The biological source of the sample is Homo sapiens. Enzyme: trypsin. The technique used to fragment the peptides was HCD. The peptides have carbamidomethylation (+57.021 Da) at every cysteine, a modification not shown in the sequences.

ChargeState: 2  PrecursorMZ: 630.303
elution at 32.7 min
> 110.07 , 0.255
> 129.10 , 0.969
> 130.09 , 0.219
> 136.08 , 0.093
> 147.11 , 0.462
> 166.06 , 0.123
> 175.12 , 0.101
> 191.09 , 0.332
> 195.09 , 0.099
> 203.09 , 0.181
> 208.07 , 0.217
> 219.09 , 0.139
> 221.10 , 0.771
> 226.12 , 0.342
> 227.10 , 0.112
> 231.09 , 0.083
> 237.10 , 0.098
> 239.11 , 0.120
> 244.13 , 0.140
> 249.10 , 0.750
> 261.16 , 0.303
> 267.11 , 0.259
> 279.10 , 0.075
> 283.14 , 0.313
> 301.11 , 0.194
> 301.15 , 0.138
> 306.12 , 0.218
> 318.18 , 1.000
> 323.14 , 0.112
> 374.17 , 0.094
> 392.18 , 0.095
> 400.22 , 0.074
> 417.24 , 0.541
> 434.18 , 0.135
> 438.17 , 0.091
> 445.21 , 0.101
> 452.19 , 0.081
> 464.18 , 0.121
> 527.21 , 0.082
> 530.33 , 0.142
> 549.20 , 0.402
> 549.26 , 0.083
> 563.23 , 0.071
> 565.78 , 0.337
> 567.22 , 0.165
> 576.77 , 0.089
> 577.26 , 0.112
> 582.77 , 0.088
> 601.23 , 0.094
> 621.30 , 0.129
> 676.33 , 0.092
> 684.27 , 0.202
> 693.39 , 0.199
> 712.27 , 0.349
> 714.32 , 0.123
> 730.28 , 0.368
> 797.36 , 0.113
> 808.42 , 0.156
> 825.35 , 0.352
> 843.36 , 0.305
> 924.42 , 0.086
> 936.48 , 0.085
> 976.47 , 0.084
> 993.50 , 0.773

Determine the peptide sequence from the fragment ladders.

Precursor record: m/z 630.303 | charge 2+ | neutral mass 1258.591 Da.

Starting from water plus a proton (19.018), the y series reads from the C-terminus:
y1 147.11: +128.09 = K
y2 261.16: +114.05 = N
y3 318.18: +57.02 = G
y4 417.24: +99.06 = V
y5 530.33: +113.09 = L/I
y6 693.39: +163.06 = Y
y7 808.42: +115.03 = D
y8 936.48: +128.06 = Q
y9 993.50: +57.02 = G
What is left from the last y ion to MH+: 266.10 = tentatively E + H, order unknown

b ions read from the N-terminal end; the starting point is a proton (1.007):
b2 267.11: +266.10 = tentatively E + H, order unknown
b4 452.19: +185.08 = tentatively A + N, or G + Q, order unknown
b5 567.22: +115.03 = D
b6 730.28: +163.06 = Y
b7 843.36: +113.08 = L/I

These steps get as far as [266.10 Da]GQDYLVGNK, leaving the gaps open. Each L may be isoleucine.

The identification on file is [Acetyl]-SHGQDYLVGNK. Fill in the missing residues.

Gap 266.10 -> [Acetyl]-SH (266.102)
Peptide mass: 1258.594 Da (calculated).

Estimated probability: 99%
Fragment annotation:
110.07,imm. H
129.10,y1-18
130.09,y1-17
136.08,imm. Y
147.11,y1
195.09,int(HG)
239.11,a2
244.13,y2-17
249.10,b2-18
261.16,y2
267.11,b2
279.10,int(DY)
301.11,int(GQD)
301.15,y3-17
306.12,b3-18
318.18,y3
323.14,int(HGQ)
392.18,int(DYL)
400.22,y4-17
417.24,y4
434.18,b4-18
438.17,int(HGQD)
452.19,b4
464.18,int(GQDY)
530.33,y5
549.20,b5-18
565.78,y10(2+)
567.22,b5
621.30,precursor-18(2+)
693.39,y6
712.27,b6-18
730.28,b6
808.42,y7
825.35,b7-18
843.36,b7
924.42,b8-18
936.48,y8
976.47,y9-17
993.50,y9